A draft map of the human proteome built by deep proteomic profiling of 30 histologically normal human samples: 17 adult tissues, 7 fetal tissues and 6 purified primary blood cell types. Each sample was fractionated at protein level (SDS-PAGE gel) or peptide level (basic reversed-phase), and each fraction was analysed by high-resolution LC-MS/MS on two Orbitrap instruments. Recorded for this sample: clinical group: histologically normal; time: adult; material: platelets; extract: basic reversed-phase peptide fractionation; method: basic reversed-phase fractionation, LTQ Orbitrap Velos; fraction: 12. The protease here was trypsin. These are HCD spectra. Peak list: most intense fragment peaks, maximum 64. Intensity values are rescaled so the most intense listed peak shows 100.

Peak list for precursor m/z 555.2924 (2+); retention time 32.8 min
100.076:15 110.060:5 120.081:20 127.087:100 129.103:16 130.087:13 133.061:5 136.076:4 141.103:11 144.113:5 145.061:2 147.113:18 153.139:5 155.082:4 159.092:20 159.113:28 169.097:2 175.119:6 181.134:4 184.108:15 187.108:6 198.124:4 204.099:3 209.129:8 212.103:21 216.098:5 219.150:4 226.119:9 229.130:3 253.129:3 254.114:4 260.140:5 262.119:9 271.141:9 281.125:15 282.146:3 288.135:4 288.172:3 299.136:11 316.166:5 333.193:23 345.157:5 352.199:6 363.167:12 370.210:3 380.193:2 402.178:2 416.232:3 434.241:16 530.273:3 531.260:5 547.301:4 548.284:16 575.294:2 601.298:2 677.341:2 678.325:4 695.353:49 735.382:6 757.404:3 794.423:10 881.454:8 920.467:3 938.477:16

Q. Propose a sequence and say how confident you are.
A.
1. (carb)-KGSVFNTWK: high

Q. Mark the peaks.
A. 120.081 is imm(F), 129.103 is y1-H2O, 130.087 is y1-NH3, 144.113 is a1, 145.061 is int GS, 147.113 is y1, 159.092 is imm(W), 159.113 is int SV-CO, 169.097 is int SV-H2O, 187.108 is int SV, 212.103 is b2-NH3, 216.098 is int NT, 229.130 is b2, 260.140 is int TW-CO, 262.119 is int FN, 288.135 is int TW, 299.136 is b3-NH3, 316.166 is b3, 333.193 is y2, 345.157 is int FNT-H2O, 363.167 is int FNT, 380.193 is b7-H2O 2+, 402.178 is int NTW, 416.232 is y3-H2O, 434.241 is y3, 530.273 is y4-H2O, 531.260 is y4-NH3, 548.284 is y4, 677.341 is y5-H2O, 678.325 is y5-NH3, 695.353 is y5, 794.423 is y6, 881.454 is y7, 920.467 is y8-H2O, 938.477 is y8

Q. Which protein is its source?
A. Pleckstrin (PLEK, P08567), residues 14 to 22.

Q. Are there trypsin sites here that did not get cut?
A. No cut occurred after K1, so the count is 1.

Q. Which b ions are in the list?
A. b2 and b3.